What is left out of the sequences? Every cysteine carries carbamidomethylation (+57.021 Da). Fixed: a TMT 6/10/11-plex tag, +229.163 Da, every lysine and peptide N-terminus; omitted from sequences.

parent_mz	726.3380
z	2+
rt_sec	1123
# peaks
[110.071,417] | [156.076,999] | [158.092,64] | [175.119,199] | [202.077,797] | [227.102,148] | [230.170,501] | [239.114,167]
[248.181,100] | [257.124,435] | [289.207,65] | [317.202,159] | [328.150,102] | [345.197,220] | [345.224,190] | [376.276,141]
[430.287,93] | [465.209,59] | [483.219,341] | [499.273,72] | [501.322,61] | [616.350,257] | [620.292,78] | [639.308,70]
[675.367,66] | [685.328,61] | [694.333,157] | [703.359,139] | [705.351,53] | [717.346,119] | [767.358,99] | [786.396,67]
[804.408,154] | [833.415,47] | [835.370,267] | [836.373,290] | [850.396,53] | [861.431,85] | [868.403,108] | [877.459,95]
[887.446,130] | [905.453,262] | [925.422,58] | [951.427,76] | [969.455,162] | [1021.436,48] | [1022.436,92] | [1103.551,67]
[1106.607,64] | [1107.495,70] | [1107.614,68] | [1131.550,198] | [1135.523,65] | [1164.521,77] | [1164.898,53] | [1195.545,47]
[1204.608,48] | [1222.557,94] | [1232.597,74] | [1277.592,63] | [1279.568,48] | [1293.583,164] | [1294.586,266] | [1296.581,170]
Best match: GM(+15.99)EGFTTPETH, probability 99%
PTMs: oxidation on M2 | Elemental formula: C59[13C]4H95N14[15N]O22S | Monoisotopic mass: 1450.6601 Da | Mass error: +0.9 ppm | Matched intensity: 48% | Neutral mass: 1450.661 Da
Fragment matches:
110.071 H immonium
156.076 y1
230.170 tag ion
239.114 y2-H2O
257.124 y2
328.150 internal TPE
465.209 y4-H2O
483.219 y4
499.273 b3-CH4SO
620.292 b4
694.333 precursor-CH4SO²⁺
703.359 b5-CH4SO
767.358 b5
804.408 b6-CH4SO
850.396 b6-H2O
868.403 b6
905.453 b7-CH4SO
969.455 b7
1131.550 b9-CH4SO
1195.545 b9
1232.597 b10-CH4SO
1296.581 b10

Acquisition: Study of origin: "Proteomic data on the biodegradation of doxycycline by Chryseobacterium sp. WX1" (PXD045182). The specimen is from Chryseobacterium sp. P567. Conditions of this sample: strain: WX1; material: cells; time: 24 h; medium: doxycycline degradation medium. The proteins were cleaved with trypsin. Fragmentation: HCD; instrument: Orbitrap Exploris 480.